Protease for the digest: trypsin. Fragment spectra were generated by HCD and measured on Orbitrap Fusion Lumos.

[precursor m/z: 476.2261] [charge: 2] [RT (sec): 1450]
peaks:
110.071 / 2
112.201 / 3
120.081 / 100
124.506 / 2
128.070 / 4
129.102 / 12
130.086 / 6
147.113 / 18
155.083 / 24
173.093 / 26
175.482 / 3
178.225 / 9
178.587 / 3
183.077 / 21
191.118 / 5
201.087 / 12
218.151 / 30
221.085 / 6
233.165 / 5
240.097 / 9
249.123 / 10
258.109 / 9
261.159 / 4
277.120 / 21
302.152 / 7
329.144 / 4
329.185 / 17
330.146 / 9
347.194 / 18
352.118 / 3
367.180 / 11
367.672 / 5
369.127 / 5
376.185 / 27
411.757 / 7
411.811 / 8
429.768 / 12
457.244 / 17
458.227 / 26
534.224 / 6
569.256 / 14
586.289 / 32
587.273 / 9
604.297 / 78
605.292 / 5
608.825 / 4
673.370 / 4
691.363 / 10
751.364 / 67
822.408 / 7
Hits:
* EAFEQEAK	99%
Chemical formula: C41H62N10O16
Calculated monoisotopic mass: 950.4345 Da
Mass error: +3.3 ppm
Matched intensity: 80%
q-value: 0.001
Order not fixed by the main ion series: E4-Q5
Interpreted peaks:
  120.081 Imm-F
  129.102 y1-H2O
  130.086 y1-NH3
  147.113 y1
  173.093 a2
  183.077 b2-H2O
  201.087 b2
  218.151 y2
  240.097 internal EQ-H2O
  249.123 internal FE-CO
  258.109 internal EQ
  277.120 internal FE
  329.144 internal QEA
  329.185 y3-H2O
  330.146 b3-H2O
  347.194 y3
  367.180 y6-H2O++
  367.672 y6-NH3++
  376.185 y6++
  457.244 y4-H2O
  458.227 y4-NH3
  534.224 internal FEQE
  586.289 y5-H2O
  587.273 y5-NH3
  604.297 y5
  751.364 y6
  822.408 y7